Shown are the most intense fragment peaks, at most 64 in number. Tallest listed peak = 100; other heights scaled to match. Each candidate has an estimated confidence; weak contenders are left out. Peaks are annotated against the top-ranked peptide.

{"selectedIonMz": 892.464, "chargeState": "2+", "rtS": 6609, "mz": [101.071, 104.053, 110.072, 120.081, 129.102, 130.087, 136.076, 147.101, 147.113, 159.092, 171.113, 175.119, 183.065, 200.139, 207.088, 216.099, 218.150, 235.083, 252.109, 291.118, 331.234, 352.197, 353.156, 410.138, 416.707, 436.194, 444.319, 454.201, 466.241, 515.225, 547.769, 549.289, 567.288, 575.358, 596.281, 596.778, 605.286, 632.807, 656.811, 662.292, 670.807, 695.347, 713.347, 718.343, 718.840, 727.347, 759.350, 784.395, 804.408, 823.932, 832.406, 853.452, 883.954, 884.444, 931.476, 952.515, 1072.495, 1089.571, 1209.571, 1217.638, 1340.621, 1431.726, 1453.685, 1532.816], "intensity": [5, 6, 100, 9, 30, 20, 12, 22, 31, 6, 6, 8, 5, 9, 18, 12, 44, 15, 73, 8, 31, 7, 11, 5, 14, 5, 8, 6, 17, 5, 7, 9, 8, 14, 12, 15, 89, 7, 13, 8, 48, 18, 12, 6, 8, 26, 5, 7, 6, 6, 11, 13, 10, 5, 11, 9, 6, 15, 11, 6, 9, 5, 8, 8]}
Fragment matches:
147.11 → y(1)
218.15 → y(2)
331.23 → y(3)
444.32 → y(4)
575.36 → y(5)
853.45 → y(7)
952.52 → y(8)
1089.57 → y(9)
1217.64 → y(10)
1532.82 → y(13)
823.93 → y(14) 2+
252.11 → b(2)
353.16 → b(3)
454.20 → b(4)
567.29 → b(5)
695.35 → b(6)
832.41 → b(7)
416.71 → b(7) 2+
931.48 → b(8)
466.24 → b(8) 2+
547.77 → b(9) 2+
1209.57 → b(10)
605.29 → b(10) 2+
670.81 → b(11) 2+
1453.69 → b(12)
727.35 → b(12) 2+
129.10 → y(1)-H2O
130.09 → y(1)-NH3
200.14 → y(2)-H2O
235.08 → b(2)-NH3
436.19 → b(4)-H2O
596.28 → b(10)-H2O 2+
596.78 → b(10)-NH3 2+
662.29 → b(11)-NH3 2+
718.34 → b(12)-H2O 2+
718.84 → b(12)-NH3 2+
804.41 → a(7)
883.95 → prec-NH3 2+
216.10 → internal-NT
410.14 → internal-YDM
515.23 → internal-HVYD
101.07 → immonium Q
104.05 → immonium M
110.07 → immonium H
136.08 → immonium Y
Possible peptides:
* HNTTLQHVYDMLLAK - 0.99
PTMs: none | Elemental formula: C79H126N22O23S | Calculated mass: 1782.9087 Da | Matched intensity: 83% | Backbone bonds with an ion: 14 of 14 | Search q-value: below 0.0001 | Protein match: Flagellar associated protein (CHLRE_14g614850v5, A0A2K3CXH6) | Taxon: Chlamydomonas reinhardtii | Observed mass: 1782.913 Da | Order not fixed by the main ion series: none

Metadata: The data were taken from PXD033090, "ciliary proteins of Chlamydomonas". The biological material was derived from Chlamydomonas reinhardtii. Sample conditions: strain: 21gr (CC-1690, mt+); genotype: wild type; material: cilia. Peptides were generated by digestion with trypsin. The instrument was Q Exactive HF, and the fragmentation method was HCD.